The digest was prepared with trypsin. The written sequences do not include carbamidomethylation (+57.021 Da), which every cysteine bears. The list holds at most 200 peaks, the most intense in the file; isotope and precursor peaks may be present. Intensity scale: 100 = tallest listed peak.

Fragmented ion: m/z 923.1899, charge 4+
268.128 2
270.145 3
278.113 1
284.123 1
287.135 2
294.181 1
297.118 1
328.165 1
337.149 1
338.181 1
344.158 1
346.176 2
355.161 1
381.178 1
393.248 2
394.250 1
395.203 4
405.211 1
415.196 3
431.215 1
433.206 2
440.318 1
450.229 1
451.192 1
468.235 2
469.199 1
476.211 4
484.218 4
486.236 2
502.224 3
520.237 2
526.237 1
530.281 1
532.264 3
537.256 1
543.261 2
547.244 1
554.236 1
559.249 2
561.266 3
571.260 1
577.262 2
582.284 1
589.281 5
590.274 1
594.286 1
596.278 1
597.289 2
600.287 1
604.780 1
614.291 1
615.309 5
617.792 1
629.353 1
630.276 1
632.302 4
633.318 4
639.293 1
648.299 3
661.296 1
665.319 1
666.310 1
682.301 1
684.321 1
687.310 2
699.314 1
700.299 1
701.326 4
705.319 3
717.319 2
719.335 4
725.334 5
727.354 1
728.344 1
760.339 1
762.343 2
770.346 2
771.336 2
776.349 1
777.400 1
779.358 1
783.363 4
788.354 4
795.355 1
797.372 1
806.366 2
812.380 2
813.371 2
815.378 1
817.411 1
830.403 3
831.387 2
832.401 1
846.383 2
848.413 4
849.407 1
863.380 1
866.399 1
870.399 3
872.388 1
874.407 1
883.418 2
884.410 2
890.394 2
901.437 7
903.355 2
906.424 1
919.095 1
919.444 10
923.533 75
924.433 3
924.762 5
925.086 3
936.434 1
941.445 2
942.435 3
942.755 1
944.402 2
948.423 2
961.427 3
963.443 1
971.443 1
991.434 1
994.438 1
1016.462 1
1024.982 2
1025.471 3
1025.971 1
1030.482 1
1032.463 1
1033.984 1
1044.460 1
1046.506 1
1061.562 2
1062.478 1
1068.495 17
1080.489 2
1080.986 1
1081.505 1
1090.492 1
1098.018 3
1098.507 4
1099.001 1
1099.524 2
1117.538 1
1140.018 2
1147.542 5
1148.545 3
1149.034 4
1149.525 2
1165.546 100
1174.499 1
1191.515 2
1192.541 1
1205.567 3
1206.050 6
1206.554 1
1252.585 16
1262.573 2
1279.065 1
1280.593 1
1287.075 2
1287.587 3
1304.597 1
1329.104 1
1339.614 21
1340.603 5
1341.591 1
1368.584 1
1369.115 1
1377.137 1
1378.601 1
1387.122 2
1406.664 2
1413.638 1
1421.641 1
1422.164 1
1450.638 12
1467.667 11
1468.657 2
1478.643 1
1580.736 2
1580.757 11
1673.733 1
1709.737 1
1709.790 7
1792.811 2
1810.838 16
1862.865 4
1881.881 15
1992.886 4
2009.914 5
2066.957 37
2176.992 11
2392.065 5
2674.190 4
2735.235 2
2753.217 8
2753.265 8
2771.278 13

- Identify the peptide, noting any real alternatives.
  ISSPTFSQAPTYNTQGQATELQSSPPTSGHGHGYR
Confidence: very high
Next best: n/a

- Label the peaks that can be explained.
  - 270.145: b3-H2O
- 278.113: int YN
- 287.135: int SQA
- 328.165: int PTF-H2O
- 338.181: y2
- 344.158: int NTQ
- 346.176: int PTF
- 355.161: y6-NH3++
- 395.203: y3
- 415.196: int TQGQ
- 433.206: int SPTF
- 468.235: b5-H2O
- 476.211: int PTYN
- 526.237: y10-NH3++
- 532.264: y4
- 561.266: int PTFSQ
- 577.262: int PTYNT
- 589.281: y5
- 615.309: b6-H2O
- 617.792: y12-H2O++
- 632.302: int PTFSQA
- 633.318: b6
- 661.296: y13-H2O++
- 705.319: int PTYNTQ
- 725.334: y14-H2O++
- 783.363: y7
- 830.403: b8-H2O
- 831.387: b8-NH3
- 846.383: y16-H2O++
- 848.413: b8
- 870.399: y8
- 901.437: b9-H2O
- 919.444: b9
- 941.445: y18++
- 971.443: y9
- 1024.982: y20-H2O++
- 1025.471: y20-NH3++
- 1025.971: y20-NH3++ 13C
- 1033.984: y20++
- 1068.495: y10
- 1098.018: y21++
- 1099.524: b11-H2O
- 1117.538: b11
- 1140.018: y22-NH3++
- 1147.542: y11-H2O
- 1148.545: y11-H2O 13C
- 1165.546: y11
- 1205.567: y23++
- 1252.585: y12
- 1280.593: b12
- 1287.075: y24++
- 1287.587: y24++ 13C
- 1329.104: y25-NH3++
- 1339.614: y13
- 1377.137: y26-H2O++
- 1421.641: y27++
- 1450.638: y14-NH3
- 1467.667: y14
- 1580.757: y15
- 1709.790: y16
- 1792.811: y17-H2O
- 1810.838: y17
- 1862.865: b18-NH3
- 1881.881: y18
- 1992.886: y19-NH3
- 2009.914: y19
- 2066.957: y20
- 2176.992: y21-H2O
- 2392.065: y23-H2O
- 2674.190: y25
- 2753.265: y26-H2O
- 2771.278: y26

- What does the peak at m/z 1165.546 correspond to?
  m/z 1165.546 is identified as y11, representing the last 11 residues (PPTSGHGHGYR), charge 1+.

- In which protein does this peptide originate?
  Attractin/MKLN-like beta-propeller domain-containing protein (SMACR_08932, A0A8S8ZS68), residues 546 to 580.